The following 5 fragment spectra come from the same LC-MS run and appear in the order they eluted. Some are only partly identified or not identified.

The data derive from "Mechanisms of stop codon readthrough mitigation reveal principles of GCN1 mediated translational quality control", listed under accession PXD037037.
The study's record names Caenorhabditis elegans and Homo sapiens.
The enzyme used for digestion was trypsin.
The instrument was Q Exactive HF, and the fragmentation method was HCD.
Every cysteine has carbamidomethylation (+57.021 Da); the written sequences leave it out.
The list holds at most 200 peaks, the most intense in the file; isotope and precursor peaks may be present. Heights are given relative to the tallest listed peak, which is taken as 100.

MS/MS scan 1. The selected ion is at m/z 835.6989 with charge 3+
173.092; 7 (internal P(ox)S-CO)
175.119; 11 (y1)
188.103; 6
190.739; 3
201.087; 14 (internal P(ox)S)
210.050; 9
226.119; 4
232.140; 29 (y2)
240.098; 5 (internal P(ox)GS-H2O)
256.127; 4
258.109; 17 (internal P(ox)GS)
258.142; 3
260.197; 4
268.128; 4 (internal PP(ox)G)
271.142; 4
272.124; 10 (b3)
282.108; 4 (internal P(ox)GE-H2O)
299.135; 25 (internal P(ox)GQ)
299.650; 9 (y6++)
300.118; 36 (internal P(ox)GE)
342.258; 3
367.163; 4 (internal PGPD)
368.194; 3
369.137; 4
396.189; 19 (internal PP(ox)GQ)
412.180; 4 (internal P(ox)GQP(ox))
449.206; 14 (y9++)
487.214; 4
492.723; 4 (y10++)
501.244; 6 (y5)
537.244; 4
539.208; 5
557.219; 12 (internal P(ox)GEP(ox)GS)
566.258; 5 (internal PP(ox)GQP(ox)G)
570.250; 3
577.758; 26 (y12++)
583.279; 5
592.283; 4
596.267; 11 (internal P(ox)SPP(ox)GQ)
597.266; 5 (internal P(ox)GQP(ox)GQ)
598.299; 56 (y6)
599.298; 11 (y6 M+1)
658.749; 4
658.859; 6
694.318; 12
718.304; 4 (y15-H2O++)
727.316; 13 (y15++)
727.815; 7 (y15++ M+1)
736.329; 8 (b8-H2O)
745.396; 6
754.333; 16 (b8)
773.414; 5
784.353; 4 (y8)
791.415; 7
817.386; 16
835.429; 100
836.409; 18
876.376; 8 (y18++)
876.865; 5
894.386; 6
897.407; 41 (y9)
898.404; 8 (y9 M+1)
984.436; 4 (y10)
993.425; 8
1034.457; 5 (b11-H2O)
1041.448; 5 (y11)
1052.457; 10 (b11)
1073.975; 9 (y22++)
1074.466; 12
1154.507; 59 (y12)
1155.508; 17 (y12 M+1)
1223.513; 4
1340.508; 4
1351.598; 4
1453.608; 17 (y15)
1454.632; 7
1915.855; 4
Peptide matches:
  SAP(ox)SPP(ox)GQP(ox)GQP(ox)GEP(ox)GSP(ox)GEPGPDGR - 0.60
  SAPSP(ox)P(ox)GQP(ox)GQP(ox)GEP(ox)GSP(ox)GEPGPDGR - 0.10
  anything else - 0.30
These differ only in where the modification sits.

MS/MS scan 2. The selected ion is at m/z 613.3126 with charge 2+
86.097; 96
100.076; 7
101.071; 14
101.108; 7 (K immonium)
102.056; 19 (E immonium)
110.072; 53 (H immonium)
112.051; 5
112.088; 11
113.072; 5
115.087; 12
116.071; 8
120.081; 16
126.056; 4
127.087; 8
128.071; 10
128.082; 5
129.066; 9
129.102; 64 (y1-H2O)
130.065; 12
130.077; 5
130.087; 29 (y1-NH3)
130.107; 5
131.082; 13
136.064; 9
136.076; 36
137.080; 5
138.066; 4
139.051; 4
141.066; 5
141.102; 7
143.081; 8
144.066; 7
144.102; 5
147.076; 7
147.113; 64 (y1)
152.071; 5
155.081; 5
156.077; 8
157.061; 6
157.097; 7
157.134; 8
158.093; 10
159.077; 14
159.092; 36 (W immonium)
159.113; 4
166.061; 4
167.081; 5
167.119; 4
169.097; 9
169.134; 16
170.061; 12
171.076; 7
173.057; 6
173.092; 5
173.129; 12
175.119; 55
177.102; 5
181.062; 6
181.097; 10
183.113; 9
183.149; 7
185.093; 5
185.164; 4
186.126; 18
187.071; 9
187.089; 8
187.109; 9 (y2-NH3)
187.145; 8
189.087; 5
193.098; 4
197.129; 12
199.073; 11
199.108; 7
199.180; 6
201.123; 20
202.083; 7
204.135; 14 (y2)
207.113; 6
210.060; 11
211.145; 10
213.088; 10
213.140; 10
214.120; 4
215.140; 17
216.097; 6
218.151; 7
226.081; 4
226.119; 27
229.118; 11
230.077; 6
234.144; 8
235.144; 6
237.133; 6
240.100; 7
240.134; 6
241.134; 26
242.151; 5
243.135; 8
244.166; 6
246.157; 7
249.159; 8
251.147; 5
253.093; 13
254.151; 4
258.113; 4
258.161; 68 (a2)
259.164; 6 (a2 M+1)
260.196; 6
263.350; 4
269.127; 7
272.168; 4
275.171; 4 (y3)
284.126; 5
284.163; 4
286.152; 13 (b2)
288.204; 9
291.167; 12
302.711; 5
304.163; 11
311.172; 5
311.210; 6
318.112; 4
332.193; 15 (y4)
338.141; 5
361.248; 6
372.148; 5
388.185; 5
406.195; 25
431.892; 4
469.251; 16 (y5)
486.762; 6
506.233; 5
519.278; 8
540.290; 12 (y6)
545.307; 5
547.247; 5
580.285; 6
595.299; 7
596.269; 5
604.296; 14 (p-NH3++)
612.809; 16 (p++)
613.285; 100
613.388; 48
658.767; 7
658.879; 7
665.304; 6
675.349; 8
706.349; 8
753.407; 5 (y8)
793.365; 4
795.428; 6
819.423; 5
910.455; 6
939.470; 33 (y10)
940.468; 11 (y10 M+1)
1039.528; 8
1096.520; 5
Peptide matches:
  WVGENVAHGAGK at M+1 - 0.99
Elemental formula: C54H81N17O16
Protein match: Dauer Up-Regulated (dur-1, H9G2U2)
Organism: Caenorhabditis elegans

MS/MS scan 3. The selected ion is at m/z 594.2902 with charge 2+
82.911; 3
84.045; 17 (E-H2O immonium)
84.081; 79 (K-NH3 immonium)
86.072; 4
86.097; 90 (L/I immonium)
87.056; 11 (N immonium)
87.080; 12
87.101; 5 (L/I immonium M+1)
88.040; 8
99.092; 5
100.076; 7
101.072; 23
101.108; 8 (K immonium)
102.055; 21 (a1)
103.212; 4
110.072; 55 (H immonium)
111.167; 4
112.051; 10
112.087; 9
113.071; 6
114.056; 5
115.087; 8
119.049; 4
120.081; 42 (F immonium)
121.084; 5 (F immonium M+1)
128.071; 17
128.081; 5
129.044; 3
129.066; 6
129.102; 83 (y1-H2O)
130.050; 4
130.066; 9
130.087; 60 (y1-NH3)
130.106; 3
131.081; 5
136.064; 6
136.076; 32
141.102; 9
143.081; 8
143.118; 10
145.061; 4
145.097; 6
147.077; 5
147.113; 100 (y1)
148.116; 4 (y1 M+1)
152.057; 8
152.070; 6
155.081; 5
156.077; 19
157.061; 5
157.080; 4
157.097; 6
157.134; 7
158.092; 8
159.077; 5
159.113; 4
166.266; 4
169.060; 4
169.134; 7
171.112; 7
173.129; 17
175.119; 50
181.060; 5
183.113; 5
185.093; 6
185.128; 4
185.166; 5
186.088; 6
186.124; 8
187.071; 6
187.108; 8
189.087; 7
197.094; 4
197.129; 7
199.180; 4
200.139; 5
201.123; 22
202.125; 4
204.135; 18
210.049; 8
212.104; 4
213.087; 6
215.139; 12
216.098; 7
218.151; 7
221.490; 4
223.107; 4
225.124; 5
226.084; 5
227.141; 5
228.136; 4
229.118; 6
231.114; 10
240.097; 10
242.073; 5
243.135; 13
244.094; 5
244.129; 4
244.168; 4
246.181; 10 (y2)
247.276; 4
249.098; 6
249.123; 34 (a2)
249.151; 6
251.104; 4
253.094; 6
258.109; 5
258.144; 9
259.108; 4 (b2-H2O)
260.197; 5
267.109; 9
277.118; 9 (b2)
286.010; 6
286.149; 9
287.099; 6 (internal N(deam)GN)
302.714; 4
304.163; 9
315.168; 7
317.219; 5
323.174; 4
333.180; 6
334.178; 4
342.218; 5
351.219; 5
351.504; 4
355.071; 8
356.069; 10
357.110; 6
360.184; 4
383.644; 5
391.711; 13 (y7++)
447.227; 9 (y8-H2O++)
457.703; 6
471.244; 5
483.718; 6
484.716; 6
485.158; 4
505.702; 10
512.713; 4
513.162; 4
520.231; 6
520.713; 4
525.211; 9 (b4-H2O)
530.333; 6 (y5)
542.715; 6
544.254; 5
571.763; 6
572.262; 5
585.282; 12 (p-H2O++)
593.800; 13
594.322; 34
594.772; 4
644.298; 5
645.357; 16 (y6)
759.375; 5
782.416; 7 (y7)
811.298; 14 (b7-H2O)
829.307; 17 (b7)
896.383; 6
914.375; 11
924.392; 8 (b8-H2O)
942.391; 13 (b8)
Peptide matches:
  EFEHN(deam)GNLVK - 0.90
  EFEHNGN(deam)LVK - 0.05
These differ only in where the modification sits.
Elemental formula: C52H78N14O18
Protein match: Beta-lactamase-related domain-containing protein (lact-4, Q21523)
Organism: Caenorhabditis elegans

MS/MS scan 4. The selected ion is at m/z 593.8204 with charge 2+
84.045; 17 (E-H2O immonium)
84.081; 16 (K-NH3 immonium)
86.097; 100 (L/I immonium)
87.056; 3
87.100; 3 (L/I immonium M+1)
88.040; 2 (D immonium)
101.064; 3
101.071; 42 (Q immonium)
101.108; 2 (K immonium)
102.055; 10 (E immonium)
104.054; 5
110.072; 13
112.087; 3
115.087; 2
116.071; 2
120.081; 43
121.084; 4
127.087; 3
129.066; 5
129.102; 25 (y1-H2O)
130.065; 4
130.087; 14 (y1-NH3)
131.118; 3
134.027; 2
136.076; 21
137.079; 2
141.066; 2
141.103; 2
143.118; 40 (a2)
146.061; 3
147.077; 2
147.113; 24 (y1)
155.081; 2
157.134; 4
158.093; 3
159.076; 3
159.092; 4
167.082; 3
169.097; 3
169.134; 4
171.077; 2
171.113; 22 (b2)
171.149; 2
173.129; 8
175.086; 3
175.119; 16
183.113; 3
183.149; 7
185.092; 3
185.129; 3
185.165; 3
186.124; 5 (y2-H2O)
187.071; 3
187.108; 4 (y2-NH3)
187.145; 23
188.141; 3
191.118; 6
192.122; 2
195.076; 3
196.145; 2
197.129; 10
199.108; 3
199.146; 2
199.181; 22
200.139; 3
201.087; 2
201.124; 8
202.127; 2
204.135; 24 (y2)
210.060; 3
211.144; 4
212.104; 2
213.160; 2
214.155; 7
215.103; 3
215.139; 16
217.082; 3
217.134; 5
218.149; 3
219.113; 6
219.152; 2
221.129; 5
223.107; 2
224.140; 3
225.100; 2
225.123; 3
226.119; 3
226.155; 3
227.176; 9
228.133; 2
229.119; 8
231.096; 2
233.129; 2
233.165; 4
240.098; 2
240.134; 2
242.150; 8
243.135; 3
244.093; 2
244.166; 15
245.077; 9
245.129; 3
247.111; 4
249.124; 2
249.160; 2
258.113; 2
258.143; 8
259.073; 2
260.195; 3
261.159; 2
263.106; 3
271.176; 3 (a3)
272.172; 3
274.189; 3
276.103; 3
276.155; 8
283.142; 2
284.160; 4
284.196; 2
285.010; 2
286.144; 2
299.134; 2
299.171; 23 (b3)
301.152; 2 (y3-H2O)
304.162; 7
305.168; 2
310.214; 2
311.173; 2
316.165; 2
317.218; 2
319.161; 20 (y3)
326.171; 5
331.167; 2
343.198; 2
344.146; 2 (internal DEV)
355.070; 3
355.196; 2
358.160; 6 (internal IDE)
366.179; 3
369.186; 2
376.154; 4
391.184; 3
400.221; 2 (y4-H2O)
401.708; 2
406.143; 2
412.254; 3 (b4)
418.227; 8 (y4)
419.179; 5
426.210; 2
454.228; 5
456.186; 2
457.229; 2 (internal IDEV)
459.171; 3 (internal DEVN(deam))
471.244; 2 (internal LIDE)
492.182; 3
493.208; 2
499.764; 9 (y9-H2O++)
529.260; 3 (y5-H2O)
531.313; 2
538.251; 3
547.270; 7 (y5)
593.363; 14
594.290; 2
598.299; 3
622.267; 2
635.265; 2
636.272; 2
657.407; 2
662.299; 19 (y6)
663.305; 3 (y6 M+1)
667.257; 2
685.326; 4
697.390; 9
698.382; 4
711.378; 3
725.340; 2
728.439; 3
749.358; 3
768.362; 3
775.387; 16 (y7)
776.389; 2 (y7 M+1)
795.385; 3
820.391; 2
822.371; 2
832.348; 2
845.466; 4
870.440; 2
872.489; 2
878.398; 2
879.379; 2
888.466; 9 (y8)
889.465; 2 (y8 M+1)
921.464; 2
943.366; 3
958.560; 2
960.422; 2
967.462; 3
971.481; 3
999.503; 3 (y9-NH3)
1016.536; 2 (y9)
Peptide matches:
  GLQLIDEVN(deam)GK - 0.99
Elemental formula: C51H87N13O19
Protein match: Calponin-homology (CH) domain-containing protein (fln-1, U4PBJ9)
Organism: Caenorhabditis elegans

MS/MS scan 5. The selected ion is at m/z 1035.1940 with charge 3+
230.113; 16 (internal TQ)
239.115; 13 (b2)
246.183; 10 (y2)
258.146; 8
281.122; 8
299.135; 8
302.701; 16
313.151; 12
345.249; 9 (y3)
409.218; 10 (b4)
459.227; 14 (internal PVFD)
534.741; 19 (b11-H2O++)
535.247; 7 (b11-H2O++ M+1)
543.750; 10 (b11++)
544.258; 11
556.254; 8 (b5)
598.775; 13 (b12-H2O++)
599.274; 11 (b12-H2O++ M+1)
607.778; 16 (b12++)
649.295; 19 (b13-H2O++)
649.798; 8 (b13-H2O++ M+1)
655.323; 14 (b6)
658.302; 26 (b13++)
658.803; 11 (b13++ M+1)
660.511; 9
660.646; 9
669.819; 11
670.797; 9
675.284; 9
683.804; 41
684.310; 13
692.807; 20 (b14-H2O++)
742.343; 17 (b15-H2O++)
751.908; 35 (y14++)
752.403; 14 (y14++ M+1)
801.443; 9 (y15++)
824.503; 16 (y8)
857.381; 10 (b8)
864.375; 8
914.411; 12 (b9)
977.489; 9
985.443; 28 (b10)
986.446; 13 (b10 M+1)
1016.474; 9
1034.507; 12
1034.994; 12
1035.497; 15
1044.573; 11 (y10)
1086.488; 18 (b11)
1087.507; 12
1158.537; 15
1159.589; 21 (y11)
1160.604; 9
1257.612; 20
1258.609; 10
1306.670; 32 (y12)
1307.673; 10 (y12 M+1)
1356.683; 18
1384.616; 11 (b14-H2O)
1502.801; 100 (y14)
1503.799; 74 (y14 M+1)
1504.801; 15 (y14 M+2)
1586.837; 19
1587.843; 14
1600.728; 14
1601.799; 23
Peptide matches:
  THGLM(ox)VDSGATQTSVVPVFDGYAVTHAVVK at M+1 - 0.99
Elemental formula: C137H216N36O44S
Protein match: Actin-related protein 4 (swsn-6, Q9N4N4)
Organism: Caenorhabditis elegans